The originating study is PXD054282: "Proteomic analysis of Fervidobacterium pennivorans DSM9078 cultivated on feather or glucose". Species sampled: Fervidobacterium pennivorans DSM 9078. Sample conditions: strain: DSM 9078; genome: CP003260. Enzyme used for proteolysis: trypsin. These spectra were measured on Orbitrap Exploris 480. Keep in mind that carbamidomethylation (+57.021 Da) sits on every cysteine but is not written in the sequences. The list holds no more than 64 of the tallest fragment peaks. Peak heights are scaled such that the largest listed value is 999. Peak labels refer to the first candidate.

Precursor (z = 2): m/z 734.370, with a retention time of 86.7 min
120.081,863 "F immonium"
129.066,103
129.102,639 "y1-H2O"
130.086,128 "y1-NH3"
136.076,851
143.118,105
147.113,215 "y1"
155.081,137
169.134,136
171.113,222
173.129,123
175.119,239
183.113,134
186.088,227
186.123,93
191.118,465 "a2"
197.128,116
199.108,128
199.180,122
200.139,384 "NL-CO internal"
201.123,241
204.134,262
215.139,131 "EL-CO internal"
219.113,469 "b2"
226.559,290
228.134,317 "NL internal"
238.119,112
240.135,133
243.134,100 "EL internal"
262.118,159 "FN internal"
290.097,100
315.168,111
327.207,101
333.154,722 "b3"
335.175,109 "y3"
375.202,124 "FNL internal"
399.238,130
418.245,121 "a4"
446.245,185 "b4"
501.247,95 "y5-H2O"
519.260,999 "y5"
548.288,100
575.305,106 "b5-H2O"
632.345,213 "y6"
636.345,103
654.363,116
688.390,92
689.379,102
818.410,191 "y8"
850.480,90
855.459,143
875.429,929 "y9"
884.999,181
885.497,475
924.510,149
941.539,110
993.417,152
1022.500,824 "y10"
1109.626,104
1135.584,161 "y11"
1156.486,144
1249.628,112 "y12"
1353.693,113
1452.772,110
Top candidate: AFNLFGGELPSGMK, confident, 98%
Chemical formula: C67H102N16O19S | Calculated monoisotopic mass: 1466.7228 Da | Share of listed intensity explained: 57% | Cleavages seen: 9 of 13 | Source protein: Metal-dependent peptidase (Ferpe_0457, H9UAQ3) | Order not fixed by the main ion series: A1-F2, G7-E8, P10-S11, G12-M13